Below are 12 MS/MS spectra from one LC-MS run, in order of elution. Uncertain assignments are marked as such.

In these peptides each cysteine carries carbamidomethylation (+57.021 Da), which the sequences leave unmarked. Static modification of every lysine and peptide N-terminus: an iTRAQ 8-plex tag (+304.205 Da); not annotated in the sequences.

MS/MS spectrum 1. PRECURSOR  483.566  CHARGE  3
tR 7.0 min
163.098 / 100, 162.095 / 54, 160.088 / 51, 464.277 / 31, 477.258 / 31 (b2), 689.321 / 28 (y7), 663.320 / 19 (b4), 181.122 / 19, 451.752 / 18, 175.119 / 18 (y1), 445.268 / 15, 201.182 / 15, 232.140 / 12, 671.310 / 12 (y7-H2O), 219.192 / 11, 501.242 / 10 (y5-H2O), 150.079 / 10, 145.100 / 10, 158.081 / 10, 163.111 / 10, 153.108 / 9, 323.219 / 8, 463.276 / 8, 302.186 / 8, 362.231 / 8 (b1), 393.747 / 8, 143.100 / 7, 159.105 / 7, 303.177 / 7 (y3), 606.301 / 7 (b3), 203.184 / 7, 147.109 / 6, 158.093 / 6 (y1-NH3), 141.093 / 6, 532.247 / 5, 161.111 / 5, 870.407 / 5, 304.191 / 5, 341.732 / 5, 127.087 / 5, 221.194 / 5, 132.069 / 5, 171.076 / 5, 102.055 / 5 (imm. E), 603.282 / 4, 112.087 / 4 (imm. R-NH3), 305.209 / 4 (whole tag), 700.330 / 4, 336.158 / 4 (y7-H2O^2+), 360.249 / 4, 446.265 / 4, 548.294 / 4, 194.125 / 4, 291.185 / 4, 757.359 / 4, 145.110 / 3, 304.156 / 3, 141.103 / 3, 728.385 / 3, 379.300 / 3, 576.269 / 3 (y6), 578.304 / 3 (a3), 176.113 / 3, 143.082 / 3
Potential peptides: {"GDEGPP(ox)GSEGAR": "high"}
Organism: Homo sapiens; Precursor neutral mass: 1447.676 Da; Order not fixed by the main ion series: G7-E9, G10-A11

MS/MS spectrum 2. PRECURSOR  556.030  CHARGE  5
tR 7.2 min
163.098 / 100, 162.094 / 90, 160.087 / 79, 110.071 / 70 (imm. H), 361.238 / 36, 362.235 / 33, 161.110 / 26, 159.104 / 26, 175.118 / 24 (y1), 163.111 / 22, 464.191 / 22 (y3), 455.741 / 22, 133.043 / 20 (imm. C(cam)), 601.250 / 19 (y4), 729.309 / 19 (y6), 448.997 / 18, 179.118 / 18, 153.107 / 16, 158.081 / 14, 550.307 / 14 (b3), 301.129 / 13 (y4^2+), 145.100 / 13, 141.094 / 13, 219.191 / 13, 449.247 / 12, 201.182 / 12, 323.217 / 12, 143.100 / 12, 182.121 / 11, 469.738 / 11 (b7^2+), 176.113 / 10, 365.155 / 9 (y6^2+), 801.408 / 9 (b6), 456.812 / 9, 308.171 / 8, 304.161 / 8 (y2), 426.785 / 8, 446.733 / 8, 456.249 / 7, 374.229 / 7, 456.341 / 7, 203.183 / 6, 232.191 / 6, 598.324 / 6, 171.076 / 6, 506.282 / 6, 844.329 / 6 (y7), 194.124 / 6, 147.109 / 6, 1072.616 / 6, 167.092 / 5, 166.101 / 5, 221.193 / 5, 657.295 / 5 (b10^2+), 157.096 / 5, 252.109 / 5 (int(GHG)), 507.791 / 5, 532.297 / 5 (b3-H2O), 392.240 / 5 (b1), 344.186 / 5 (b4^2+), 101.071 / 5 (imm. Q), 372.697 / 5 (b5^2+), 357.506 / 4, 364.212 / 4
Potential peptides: {"STGHGGHCTNCQDNTDGAHCER via the M+1 peak": "high"}
Organism: Homo sapiens; Precursor neutral mass: 2775.114 Da (M+1 peak); Order not fixed by the main ion series: T2-G3, C8-N10, C11-T15, G17-A18

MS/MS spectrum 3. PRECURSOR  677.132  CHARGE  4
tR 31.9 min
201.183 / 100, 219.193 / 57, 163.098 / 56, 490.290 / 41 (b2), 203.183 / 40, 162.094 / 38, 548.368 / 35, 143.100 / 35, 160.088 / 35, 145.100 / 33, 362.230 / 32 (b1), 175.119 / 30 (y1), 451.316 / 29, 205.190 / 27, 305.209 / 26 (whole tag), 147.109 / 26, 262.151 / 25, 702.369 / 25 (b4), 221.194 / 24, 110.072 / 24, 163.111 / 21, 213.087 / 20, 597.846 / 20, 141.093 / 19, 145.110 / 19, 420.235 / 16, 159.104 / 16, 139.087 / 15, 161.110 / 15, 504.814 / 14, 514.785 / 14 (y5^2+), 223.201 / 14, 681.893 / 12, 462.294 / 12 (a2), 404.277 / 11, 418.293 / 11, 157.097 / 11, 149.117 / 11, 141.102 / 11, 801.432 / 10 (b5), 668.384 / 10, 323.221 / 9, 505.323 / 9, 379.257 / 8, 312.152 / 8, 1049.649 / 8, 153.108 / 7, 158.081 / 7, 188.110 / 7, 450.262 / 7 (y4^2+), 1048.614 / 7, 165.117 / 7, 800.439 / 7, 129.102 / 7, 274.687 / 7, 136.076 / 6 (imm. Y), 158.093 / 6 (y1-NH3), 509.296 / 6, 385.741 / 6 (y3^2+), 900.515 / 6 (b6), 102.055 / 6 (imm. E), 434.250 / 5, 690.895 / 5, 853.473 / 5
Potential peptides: {"GQPDVVVKEDEEYKR via the M+2 peak": "very high"}
Organism: Homo sapiens; Precursor neutral mass: 2704.499 Da (M+2 peak); Order not fixed by the main ion series: P3-D4, V7-D10, Y13-K14

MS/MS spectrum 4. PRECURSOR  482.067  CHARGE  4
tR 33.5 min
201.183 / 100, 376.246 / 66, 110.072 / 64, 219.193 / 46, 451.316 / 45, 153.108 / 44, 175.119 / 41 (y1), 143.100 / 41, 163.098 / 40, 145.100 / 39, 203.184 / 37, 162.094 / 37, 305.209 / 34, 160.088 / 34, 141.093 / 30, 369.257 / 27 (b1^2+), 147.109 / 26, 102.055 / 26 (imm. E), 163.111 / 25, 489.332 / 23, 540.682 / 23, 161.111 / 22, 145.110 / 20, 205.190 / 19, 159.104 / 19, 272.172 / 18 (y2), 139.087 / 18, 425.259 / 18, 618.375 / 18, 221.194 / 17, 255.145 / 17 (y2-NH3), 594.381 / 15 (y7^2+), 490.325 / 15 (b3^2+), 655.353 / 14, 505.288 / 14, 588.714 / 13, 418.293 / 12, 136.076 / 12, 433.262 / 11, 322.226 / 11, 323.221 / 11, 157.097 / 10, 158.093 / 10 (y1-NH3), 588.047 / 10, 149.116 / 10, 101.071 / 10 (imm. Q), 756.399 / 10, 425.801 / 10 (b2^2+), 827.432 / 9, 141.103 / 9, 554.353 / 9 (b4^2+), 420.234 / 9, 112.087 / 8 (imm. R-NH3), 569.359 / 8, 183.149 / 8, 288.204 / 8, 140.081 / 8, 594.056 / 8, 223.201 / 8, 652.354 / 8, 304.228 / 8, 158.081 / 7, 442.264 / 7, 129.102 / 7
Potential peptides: {"KLEQLKPR via the M+1 peak": "high"}
Precursor neutral mass: 1924.239 Da (M+1 peak); Order not fixed by the main ion series: L5-K6

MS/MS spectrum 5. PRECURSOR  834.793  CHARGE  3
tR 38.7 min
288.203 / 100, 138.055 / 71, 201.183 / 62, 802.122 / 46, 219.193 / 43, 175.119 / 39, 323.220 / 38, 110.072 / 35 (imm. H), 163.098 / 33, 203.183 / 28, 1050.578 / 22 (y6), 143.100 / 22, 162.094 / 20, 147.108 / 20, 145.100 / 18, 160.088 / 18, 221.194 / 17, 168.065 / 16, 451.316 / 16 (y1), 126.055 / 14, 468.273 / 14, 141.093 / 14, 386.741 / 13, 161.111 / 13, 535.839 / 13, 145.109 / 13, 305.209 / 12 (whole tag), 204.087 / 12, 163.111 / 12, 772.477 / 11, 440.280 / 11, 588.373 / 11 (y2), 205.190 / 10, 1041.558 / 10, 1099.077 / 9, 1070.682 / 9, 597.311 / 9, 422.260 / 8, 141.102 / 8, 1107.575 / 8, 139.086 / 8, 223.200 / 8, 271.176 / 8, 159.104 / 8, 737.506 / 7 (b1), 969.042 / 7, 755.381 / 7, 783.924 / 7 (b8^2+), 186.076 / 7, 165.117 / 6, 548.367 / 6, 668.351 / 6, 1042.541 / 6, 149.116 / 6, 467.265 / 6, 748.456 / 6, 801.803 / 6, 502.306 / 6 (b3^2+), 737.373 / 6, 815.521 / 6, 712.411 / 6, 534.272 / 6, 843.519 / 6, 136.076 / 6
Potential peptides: {"KHEAFETDFTVHK via the M+1 peak": "low"}
Precursor neutral mass: 2501.357 Da (M+1 peak)

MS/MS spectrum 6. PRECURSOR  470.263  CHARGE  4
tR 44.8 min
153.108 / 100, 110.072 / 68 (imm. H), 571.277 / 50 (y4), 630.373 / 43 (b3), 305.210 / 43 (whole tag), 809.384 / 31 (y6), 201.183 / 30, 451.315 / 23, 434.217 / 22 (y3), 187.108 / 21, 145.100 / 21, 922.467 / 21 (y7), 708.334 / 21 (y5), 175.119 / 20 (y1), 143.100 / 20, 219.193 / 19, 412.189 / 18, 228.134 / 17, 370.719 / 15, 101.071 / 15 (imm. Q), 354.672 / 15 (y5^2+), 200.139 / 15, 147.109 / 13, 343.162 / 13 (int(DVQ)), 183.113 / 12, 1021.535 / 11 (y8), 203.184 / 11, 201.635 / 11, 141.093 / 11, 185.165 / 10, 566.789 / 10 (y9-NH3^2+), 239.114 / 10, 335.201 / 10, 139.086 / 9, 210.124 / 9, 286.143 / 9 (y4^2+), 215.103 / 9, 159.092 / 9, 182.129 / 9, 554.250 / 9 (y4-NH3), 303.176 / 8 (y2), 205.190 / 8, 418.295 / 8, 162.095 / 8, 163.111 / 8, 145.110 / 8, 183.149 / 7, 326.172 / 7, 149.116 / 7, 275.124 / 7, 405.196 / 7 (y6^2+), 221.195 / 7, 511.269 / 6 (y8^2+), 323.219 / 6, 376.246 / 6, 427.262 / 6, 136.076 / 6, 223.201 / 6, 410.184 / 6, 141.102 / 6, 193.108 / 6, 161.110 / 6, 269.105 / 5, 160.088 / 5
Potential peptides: {"PIDVQVITHHMQR": "very high"}
Organism: Homo sapiens; Precursor neutral mass: 1877.023 Da; Order not fixed by the main ion series: P1-D3, V4-Q5

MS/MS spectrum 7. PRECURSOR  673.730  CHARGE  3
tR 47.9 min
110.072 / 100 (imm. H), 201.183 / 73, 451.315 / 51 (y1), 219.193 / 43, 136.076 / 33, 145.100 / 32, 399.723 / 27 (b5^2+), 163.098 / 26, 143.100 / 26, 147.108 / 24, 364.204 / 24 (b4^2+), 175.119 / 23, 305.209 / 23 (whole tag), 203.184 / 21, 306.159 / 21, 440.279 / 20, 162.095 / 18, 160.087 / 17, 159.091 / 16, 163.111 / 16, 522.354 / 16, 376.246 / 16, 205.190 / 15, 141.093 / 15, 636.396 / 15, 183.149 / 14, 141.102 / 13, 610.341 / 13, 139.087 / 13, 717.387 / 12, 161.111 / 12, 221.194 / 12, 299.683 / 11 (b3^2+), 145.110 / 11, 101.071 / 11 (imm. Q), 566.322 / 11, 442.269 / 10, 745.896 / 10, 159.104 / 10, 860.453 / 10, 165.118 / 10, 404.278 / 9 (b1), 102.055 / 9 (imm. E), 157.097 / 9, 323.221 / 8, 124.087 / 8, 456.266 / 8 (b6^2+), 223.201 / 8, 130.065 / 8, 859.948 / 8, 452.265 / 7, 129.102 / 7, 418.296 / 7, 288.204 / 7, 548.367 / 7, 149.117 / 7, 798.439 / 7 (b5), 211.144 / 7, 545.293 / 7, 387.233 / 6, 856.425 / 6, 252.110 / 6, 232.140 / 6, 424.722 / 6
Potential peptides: {"VGHEALPLAFTQK": "very high"}
Precursor neutral mass: 2018.168 Da; Order not fixed by the main ion series: G2-H3, P7-Q12

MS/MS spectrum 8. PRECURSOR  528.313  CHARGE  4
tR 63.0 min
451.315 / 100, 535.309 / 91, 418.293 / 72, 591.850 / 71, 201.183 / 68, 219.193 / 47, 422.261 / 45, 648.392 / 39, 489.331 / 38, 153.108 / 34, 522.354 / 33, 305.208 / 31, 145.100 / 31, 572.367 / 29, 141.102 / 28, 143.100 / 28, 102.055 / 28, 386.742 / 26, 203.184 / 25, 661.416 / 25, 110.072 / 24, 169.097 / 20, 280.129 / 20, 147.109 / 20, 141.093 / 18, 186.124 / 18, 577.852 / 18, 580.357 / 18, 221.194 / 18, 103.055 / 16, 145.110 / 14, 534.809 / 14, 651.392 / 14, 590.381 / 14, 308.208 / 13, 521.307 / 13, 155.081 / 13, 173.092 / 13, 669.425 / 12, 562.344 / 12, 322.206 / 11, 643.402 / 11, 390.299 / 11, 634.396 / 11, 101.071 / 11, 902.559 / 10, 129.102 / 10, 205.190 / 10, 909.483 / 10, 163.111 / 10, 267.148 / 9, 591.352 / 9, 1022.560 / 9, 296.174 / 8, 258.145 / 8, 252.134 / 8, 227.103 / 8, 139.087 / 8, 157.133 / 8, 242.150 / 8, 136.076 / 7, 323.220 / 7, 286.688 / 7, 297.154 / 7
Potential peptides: not identified
Precursor neutral mass: 2109.223 Da

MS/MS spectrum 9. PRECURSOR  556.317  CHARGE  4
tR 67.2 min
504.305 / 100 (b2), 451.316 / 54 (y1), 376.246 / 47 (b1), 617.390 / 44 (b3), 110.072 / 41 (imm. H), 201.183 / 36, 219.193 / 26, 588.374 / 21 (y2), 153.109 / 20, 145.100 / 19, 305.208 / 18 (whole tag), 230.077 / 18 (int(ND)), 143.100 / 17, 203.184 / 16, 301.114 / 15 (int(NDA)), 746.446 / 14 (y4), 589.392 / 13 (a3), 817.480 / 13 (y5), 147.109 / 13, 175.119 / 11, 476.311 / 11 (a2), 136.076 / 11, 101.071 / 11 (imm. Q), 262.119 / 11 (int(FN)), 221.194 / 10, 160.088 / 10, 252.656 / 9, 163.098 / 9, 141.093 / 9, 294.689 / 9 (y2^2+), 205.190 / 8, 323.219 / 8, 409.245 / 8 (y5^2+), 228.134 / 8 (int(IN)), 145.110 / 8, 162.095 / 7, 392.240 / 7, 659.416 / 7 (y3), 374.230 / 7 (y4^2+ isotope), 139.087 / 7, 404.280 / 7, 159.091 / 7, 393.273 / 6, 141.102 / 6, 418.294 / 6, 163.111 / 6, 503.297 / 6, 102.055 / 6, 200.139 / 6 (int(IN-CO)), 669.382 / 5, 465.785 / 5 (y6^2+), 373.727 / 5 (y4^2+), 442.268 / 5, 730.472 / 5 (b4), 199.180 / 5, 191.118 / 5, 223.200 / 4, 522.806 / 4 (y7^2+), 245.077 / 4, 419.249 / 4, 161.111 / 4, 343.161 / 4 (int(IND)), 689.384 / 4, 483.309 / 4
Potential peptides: {"AQIINDAFNLASAHK via the M+1 peak": "high"}
Organism: Homo sapiens; Precursor neutral mass: 2221.239 Da (M+1 peak); Order not fixed by the main ion series: N5-F8

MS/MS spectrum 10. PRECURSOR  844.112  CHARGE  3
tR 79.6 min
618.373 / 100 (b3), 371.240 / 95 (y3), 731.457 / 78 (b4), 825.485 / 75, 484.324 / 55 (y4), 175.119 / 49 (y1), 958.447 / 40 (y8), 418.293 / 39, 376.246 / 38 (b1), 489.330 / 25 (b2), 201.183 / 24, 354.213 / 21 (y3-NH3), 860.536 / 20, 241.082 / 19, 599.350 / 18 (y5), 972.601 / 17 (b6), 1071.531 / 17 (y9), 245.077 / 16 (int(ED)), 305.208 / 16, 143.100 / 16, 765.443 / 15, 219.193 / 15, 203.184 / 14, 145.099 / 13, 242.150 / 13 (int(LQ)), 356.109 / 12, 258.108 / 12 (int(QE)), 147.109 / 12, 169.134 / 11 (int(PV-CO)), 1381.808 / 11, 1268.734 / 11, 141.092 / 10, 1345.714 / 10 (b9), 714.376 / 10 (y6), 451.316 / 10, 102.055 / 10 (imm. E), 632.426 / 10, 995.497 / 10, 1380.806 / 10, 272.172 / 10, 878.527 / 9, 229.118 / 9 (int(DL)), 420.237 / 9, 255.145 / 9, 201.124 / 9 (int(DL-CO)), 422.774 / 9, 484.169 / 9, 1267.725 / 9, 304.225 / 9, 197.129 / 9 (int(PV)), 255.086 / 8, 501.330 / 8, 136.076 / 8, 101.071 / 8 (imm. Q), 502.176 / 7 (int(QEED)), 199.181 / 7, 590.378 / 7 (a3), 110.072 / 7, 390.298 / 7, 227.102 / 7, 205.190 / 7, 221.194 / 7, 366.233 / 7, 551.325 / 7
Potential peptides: {"ALEILQEEDLIDEDDIPVR via the M+1 peak": "very high"}
Precursor neutral mass: 2529.314 Da (M+1 peak); Order not fixed by the main ion series: L5-Q6, E7-D9, D12-E13, P17-V18

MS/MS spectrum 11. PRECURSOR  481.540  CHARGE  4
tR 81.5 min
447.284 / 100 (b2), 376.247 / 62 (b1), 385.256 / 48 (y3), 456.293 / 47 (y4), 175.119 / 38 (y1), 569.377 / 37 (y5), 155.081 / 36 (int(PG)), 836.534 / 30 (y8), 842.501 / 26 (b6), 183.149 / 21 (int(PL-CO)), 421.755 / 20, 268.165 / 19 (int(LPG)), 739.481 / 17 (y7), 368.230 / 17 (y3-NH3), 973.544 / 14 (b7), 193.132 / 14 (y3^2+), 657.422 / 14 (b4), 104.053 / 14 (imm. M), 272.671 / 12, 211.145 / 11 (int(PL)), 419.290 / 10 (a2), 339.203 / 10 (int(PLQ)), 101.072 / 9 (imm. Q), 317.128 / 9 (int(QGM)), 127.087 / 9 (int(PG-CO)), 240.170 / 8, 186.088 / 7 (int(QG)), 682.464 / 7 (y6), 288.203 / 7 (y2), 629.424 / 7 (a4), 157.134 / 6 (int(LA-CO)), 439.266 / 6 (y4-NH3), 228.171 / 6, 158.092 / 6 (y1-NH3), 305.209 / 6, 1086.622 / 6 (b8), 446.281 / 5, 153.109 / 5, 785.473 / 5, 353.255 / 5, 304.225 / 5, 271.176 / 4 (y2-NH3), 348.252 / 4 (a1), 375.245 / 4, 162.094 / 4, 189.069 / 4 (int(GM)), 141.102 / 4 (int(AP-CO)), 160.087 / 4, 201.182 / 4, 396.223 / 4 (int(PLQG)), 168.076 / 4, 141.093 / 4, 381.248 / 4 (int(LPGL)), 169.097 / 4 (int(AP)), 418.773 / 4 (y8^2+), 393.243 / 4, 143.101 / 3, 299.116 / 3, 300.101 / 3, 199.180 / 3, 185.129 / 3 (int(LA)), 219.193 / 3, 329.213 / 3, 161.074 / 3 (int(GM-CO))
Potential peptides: {"AAPLQGMLPGLLAPLR via the M+1 peak": "high"}
Organism: Homo sapiens; Precursor neutral mass: 1922.131 Da (M+1 peak); Order not fixed by the main ion series: P3-L4, Q5-G6

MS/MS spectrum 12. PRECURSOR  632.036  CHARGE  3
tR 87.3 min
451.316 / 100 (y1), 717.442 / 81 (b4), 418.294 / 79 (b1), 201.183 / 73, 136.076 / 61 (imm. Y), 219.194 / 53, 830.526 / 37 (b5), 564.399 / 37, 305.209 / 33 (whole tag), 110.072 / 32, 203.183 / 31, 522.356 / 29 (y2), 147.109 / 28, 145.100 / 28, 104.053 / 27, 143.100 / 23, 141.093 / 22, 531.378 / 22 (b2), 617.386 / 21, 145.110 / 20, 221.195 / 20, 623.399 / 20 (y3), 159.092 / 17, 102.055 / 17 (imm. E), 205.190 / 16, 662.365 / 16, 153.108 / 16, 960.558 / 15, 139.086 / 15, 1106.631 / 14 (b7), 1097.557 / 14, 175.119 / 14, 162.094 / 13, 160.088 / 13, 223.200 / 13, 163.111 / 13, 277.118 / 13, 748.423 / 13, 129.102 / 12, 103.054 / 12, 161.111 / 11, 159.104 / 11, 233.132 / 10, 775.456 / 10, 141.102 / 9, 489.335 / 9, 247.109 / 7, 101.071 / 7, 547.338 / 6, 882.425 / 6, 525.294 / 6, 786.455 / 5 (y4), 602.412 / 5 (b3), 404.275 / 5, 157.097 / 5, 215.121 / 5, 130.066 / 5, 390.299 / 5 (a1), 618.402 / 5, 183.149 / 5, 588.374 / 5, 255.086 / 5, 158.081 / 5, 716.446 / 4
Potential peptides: {"IIADIFEYTAK via the M+2 peak": "very high"}
Organism: Homo sapiens; Precursor neutral mass: 1893.086 Da (M+2 peak); Order not fixed by the main ion series: F6-E7

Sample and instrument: Sample origin: Homo sapiens. Proteolysis: trypsin. The instrument in this experiment was Q Exactive.